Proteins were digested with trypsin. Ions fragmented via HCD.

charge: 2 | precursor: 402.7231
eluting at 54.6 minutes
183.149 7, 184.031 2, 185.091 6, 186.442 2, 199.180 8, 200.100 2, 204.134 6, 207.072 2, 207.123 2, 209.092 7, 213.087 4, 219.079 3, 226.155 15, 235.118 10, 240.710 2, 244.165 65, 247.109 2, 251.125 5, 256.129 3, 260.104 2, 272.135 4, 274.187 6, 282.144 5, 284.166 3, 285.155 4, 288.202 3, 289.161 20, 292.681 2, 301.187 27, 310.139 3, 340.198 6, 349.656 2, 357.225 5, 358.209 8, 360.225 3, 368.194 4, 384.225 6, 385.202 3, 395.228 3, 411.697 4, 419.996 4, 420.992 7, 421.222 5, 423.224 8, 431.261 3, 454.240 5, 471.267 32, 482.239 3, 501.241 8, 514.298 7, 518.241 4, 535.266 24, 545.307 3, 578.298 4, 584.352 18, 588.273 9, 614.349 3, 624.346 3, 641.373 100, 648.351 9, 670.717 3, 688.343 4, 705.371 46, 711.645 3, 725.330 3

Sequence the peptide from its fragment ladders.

Neutral precursor mass: 803.432 Da, from m/z 402.7231 at charge 2+.

y-ion series, C-terminus onward, starting at 19.018 (water plus a proton):
y2 274.187: +255.169 = a gap (could be R + V, in either order)
y3 421.222: +147.035 = M(+15.99)
y4 535.266: +114.044 = N
y5 648.351: +113.085 = L/I
y6 705.371: +57.020 = G
The whole peptide (MH+) lies 99.07 above the last y ion, matching V

So far the sequence reads VGLNM(+15.99){255.169}, with masses in place of the unread parts. Read L as L or I.

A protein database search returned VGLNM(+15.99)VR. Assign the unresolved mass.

255.169 Da is VR, whose residues add up to 255.170.
The peptide's calculated mass is 803.432 Da.

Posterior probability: 99%
Fragment assignments:
mz,ion
274.19,y2
357.23,y3-CH4SO
384.23,b4
421.22,y3
471.27,y4-CH4SO
518.24,y4-NH3
535.27,y4
584.35,y5-CH4SO
641.37,y6-CH4SO
648.35,y5
688.34,y6-NH3
705.37,y6